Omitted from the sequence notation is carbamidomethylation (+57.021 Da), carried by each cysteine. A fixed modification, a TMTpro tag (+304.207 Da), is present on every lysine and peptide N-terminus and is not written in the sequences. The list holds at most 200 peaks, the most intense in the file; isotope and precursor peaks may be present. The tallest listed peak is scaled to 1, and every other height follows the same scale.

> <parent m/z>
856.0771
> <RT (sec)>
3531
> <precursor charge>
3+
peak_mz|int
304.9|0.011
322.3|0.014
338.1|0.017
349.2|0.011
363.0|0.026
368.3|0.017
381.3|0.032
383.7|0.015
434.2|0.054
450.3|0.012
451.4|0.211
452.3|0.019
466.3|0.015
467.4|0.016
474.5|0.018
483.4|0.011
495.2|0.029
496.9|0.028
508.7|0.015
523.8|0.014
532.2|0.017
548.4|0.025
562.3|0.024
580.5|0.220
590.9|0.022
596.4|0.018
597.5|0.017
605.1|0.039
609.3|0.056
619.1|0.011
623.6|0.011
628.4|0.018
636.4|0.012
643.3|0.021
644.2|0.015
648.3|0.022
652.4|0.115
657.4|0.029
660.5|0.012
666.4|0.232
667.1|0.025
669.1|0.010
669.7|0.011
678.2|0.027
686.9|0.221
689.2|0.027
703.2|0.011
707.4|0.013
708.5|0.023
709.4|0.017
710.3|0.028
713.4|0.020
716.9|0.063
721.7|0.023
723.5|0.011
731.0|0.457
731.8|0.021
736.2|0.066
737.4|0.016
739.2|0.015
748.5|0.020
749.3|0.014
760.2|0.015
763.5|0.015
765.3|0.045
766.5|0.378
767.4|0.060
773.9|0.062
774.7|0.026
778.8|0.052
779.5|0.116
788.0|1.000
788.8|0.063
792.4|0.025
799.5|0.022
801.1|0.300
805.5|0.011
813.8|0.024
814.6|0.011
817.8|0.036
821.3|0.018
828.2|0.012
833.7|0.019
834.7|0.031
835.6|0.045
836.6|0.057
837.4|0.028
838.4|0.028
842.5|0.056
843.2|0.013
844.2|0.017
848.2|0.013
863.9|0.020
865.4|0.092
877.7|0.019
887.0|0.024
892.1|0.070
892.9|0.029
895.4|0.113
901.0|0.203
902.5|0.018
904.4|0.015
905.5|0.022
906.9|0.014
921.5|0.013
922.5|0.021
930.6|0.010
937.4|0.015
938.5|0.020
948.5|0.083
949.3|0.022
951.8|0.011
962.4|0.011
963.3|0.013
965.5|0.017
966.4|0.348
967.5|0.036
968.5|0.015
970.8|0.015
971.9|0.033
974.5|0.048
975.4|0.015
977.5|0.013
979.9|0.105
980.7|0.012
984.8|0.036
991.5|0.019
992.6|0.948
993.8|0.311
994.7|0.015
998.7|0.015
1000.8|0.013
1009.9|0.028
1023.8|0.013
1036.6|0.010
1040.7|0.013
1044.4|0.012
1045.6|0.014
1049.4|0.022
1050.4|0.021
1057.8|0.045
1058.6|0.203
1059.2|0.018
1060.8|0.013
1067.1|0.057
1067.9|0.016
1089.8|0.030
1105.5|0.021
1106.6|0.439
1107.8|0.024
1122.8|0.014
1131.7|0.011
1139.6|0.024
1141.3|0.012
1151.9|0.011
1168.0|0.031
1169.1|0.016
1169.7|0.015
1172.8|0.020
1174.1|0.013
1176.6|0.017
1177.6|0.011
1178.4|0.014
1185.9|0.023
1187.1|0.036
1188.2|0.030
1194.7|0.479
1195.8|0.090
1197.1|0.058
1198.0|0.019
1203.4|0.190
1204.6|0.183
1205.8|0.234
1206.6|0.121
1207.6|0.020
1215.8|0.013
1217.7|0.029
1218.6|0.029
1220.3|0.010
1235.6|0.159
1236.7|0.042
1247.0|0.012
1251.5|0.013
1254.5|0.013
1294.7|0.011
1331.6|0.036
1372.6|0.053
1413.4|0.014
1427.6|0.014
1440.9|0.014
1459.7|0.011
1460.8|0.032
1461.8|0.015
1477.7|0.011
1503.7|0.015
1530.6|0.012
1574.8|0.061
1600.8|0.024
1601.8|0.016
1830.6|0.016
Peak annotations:
ion	m/z
y1 +K	451.4
y2 +E	580.5
y3 +W	766.5
y4 +E	895.4
y5 +P	992.6
y6 +N	1106.6
y7 +E	1235.6
y8 +H	1372.6
y8^2	686.9
y10 +PM	1600.8
y10^2	801.1
y15^2	1067.1
b1 +E	434.2
b2 +N	548.4
b5 +GME	865.4
b6 +T	966.4
b8 +PM	1194.7
b9 +H	1331.6
b9^2	666.4
b10 +E	1460.8
b10^2	731.0
b11 +N	1574.8
b11^2	788.0
b12^2 +P	836.6
b13^2 +E	901.0
b15^2 +WE	1058.6
y3-H2O	748.5
y7-H2O	1217.7
b6-H2O	948.5
a6	938.5
y1 M+1	452.3
y3 M+1	767.4
b6-H2O M+1	949.3
b6 M+1	967.5
y6 M+1	1107.8
b8 M+1	1195.8
y7 M+1	1236.7
b10 M+1	1461.8
y10 M+1	1601.8
Suggested sequence: ENGMETPMHENPEWEK
How sure: 0.99
Modified residues: only the fixed ones | Chemical formula: C98[13C]14H170N24[15N]4O36S2 | Calculated mass: 2565.2125 Da | Matched intensity: 60% | From protein: Leukocyte receptor cluster member 8 (LENG8, Q96PV6) | Location: 26-41 | Neutral mass: 2565.209 Da | Order taken from the database: G3-E5, P7-M8

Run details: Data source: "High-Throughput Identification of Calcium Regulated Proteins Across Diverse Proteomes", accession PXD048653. Sample from Homo sapiens. The protease used was trypsin. Measured on Orbitrap Eclipse (CID). Low-resolution MS/MS; allow 0.5 m/z on fragment masses.